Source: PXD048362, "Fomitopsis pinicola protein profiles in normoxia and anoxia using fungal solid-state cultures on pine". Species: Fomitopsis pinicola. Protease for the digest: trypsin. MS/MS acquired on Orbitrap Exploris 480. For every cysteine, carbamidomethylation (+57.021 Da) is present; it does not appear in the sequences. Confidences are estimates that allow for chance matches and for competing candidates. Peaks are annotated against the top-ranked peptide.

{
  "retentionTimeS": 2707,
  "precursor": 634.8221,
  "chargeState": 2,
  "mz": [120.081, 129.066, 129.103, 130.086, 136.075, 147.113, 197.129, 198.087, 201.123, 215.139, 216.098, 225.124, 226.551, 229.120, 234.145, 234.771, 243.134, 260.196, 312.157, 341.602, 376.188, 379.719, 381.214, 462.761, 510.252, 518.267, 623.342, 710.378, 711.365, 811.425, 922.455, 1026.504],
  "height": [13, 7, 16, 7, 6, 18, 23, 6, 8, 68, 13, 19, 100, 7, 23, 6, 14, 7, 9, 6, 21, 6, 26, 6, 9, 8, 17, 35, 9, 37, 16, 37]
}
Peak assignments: 215.139 = a2 | 811.425 = y7 | 1026.504 = y9 | 710.378 = y6 | 381.214 = y3 | 234.145 = y2 | 225.124 = b2-18 | 147.113 = y1 | 623.342 = y5 | 922.455 = y8-17 | 129.103 = y1-18 | 243.134 = b2 | 216.098 = internal SQ | 120.081 = immonium F | 312.157 = b3-18 | 510.252 = y4 | 201.123 = internal LS | 130.086 = y1-17 | 198.087 = internal SQ-18
Ranked matches:
1. ELSQTSLEFSK: 0.99
Molecular formula: C55H89N13O21
Theoretical neutral mass: 1267.6296 Da
Mass error: +0.0 ppm
Share of listed intensity explained: 65%
Bonds covered: 8 of 10
Stretches of unproven order: E1-L2, S3-Q4